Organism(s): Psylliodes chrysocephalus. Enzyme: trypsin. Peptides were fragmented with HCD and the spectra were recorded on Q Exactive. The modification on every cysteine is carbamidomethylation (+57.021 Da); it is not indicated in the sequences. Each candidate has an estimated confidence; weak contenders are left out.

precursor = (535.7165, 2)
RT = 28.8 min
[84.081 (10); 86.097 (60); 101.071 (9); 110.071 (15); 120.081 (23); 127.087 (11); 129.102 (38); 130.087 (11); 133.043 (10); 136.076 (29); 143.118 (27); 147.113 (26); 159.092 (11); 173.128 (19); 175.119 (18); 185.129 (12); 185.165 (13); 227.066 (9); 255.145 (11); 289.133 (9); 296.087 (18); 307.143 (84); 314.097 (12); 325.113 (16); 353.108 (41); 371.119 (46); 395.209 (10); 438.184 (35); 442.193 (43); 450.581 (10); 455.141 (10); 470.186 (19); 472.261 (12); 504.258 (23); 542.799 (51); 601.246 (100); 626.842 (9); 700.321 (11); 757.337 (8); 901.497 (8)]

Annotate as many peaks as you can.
{"y4": 601.246, "y2": 307.143, "b4": 371.119, "a5": 442.193, "b4-H2O": 353.108, "y1-H2O": 129.102, "y3": 438.184, "imm Y": 136.076, "y1": 147.113, "b5": 470.186, "b3-H2O": 296.087, "b3": 314.097, "y1-NH3": 130.087, "y5": 700.321, "imm K-NH3": 84.081, "internal YMC": 455.141, "imm C(cam)": 133.043, "y2-H2O": 289.133, "b2": 227.066, "imm Q": 101.071, "y6": 757.337}

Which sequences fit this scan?
* [Gln->pyro-Glu]-QDSGVYMCK [very strong, 99%]

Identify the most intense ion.
The ion at m/z 601.246 is y4, corresponding to the last 4 residues (YMCK), charge 1+.